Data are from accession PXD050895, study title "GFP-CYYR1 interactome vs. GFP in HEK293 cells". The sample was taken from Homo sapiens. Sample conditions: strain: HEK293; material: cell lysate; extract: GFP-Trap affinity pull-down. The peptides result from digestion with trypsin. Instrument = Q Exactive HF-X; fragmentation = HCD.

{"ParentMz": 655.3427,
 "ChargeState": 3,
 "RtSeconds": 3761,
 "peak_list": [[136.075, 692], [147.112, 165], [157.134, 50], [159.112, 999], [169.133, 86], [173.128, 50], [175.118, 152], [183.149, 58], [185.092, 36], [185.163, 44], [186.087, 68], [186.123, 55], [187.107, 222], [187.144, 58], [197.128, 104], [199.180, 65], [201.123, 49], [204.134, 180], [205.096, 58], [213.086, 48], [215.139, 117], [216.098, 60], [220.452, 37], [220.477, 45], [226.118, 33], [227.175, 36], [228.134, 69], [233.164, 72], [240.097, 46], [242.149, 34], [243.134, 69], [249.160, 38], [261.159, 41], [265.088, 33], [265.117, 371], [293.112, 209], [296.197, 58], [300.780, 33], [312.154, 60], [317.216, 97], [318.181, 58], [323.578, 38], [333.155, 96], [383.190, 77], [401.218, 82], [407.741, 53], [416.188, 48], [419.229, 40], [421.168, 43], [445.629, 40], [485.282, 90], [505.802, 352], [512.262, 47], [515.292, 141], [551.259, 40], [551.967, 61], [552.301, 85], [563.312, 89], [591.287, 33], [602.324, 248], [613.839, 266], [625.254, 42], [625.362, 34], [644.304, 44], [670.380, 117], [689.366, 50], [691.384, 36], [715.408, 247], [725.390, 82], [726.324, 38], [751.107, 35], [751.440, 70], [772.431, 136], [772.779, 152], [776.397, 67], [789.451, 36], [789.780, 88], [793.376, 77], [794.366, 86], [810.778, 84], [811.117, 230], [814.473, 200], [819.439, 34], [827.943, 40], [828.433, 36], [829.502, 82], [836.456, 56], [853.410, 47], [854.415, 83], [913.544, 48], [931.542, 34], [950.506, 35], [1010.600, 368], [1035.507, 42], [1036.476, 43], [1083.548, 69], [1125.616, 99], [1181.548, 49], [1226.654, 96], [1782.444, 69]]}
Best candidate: YEQGFITDPVVLSPKDR [99%]
Mods: none
Formula: C89H138N22O28
Calculated mass: 1963.0051 Da
Error: +0.6 ppm
Matched intensity: 52%
Bonds covered: 12 of 16
Protein: Inosine-5'-monophosphate dehydrogenase 2 (IMPDH2, P12268)
Residues: 110-126
Measured neutral mass: 1963.006 Da
Residues whose order the peaks leave open: Y1-E2, G4-F5, P14-D16
Peak identities: 136.075 = imm Y, 169.133 = internal PV-CO, 173.128 = internal LS-CO, 175.118 = y1, 185.092 = internal SP, 186.087 = internal QG, 187.144 = internal IT-CO, 197.128 = internal PV, 201.123 = internal LS, 205.096 = internal GF, 213.086 = internal DP, 215.139 = internal IT, 233.164 = internal FI-CO, 261.159 = internal FI, 265.117 = a2, 293.112 = b2, 296.197 = internal PVV, 312.154 = internal DPV, 318.181 = internal GFI, 333.155 = internal QGF, 401.218 = y3-NH3, 407.741 = y7++, 419.229 = internal GFIT, 421.168 = b3, 505.802 = y9++, 515.292 = y4, 563.312 = y10++, 602.324 = y5, 613.839 = y11++, 625.254 = b5, 670.380 = y12++, 715.408 = y6, 772.431 = y14++, 814.473 = y7, 827.943 = y15-NH3++, 836.456 = y15++, 913.544 = y8, 1010.600 = y9, 1125.616 = y10, 1226.654 = y11